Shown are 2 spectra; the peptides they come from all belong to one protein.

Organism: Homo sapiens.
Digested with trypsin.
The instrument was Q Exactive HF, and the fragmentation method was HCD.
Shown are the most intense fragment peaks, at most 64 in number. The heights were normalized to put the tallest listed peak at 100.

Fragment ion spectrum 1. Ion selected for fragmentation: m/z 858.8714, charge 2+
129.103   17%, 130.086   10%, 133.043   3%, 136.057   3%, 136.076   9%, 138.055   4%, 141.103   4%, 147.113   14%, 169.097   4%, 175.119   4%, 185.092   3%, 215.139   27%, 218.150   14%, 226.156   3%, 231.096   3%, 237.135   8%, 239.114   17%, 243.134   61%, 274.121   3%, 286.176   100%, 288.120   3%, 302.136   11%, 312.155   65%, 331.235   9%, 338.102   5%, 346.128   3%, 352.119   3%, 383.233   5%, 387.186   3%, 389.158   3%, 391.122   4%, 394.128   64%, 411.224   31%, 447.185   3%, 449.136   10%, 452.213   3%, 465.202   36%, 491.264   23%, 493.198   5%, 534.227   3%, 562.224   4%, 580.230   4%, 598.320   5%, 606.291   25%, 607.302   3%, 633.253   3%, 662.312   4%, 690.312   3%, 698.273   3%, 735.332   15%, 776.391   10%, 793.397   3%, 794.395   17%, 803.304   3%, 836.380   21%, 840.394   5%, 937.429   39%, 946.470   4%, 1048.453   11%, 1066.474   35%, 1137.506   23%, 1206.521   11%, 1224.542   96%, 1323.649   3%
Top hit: IEC(triox)VSAETTEDC(cam)IAK - probable, 90%
Explained peaks:
129.103   17% [y1-H2O], 130.086   10% [y1-NH3], 133.043   3% [Imm-C(cam)], 136.057   3% [?], 136.076   9% [?], 138.055   4% [?], 141.103   4% [?], 147.113   14% [y1], 169.097   4% [?], 175.119   4% [?], 185.092   3% [?], 215.139   27% [a2], 218.150   14% [y2], 226.156   3% [?], 231.096   3% [internal ET], 237.135   8% [?], 239.114   17% [?], 243.134   61% [b2], 274.121   3% [internal C(cam)I], 286.176   100% [?], 288.120   3% [internal SAE], 302.136   11% [internal AET], 312.155   65% [?], 331.235   9% [y3], 338.102   5% [internal C(triox)VS], 346.128   3% [?], 352.119   3% [?], 383.233   5% [?], 387.186   3% [internal VSAE], 389.158   3% [?], 391.122   4% [?], 394.128   64% [b3], 411.224   31% [?], 447.185   3% [?], 449.136   10% [?], 452.213   3% [?], 465.202   36% [a4], 491.264   23% [y4], 493.198   5% [b4], 534.227   3% [?], 562.224   4% [b5-H2O], 580.230   4% [b5], 598.320   5% [?], 606.291   25% [y5], 607.302   3% [?], 633.253   3% [b6-H2O], 662.312   4% [y12²⁺], 690.312   3% [?], 698.273   3% [?], 735.332   15% [y6], 776.391   10% [?], 793.397   3% [?], 794.395   17% [?], 803.304   3% [?], 836.380   21% [y7], 840.394   5% [?], 937.429   39% [y8], 946.470   4% [?], 1048.453   11% [y9-H2O], 1066.474   35% [y9], 1137.506   23% [y10], 1206.521   11% [y11-H2O], 1224.542   96% [y11], 1323.649   3% [?]

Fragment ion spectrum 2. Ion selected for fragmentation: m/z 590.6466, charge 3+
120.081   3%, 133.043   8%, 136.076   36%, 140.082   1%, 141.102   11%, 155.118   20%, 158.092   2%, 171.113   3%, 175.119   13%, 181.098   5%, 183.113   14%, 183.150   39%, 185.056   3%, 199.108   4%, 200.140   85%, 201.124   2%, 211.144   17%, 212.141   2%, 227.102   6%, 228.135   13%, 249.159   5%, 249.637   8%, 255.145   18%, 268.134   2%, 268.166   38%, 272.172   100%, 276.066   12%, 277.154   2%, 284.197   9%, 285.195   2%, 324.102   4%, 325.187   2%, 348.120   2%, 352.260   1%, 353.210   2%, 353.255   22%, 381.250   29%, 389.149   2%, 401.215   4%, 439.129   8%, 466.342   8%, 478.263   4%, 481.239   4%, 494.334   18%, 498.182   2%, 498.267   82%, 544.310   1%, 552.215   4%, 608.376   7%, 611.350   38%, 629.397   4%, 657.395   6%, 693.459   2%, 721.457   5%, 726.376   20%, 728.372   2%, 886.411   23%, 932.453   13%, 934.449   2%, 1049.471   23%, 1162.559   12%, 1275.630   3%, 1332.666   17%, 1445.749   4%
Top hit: NIPIGLLYC(cam)DLPEPR - secure, 99%
Explained peaks:
120.081   3% [?], 133.043   8% [Imm-C(cam)], 136.076   36% [Imm-Y], 140.082   1% [?], 141.102   11% [?], 155.118   20% [?], 158.092   2% [y1-NH3], 171.113   3% [internal IG], 175.119   13% [y1], 181.098   5% [?], 183.113   14% [?], 183.150   39% [internal IP-CO], 185.056   3% [?], 199.108   4% [internal PE-CO], 200.140   85% [a2], 201.124   2% [?], 211.144   17% [internal IP], 212.141   2% [?], 227.102   6% [internal PE], 228.135   13% [b2], 249.159   5% [internal LY-CO], 249.637   8% [y4²⁺], 255.145   18% [y2-NH3], 268.134   2% [?], 268.166   38% [internal PIG], 272.172   100% [y2], 276.066   12% [internal C(cam)D], 277.154   2% [internal LY], 284.197   9% [internal IGL], 285.195   2% [?], 324.102   4% [internal YC(cam)], 325.187   2% [b3], 348.120   2% [?], 352.260   1% [?], 353.210   2% [?], 353.255   22% [?], 381.250   29% [internal IPIG], 389.149   2% [internal C(cam)DL], 401.215   4% [y3], 439.129   8% [internal YC(cam)D], 466.342   8% [?], 478.263   4% [b5-NH3], 481.239   4% [y4-NH3], 494.334   18% [internal PIGLL], 498.182   2% [?], 498.267   82% [y4], 544.310   1% [?], 552.215   4% [internal LYC(cam)D], 608.376   7% [b6], 611.350   38% [y5], 629.397   4% [?], 657.395   6% [internal PIGLLY], 693.459   2% [?], 721.457   5% [b7], 726.376   20% [y6], 728.372   2% [?], 886.411   23% [y7], 932.453   13% [?], 934.449   2% [?], 1049.471   23% [y8], 1162.559   12% [y9], 1275.630   3% [y10], 1332.666   17% [y11], 1445.749   4% [y12]

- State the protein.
  Serotransferrin (TF, P02787).

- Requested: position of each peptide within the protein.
  NIPIGLLYCDLPEPR (148-162), IECVSAETTEDCIAK (385-399).

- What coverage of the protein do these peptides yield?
  4% of the sequence (30 out of 698 residues).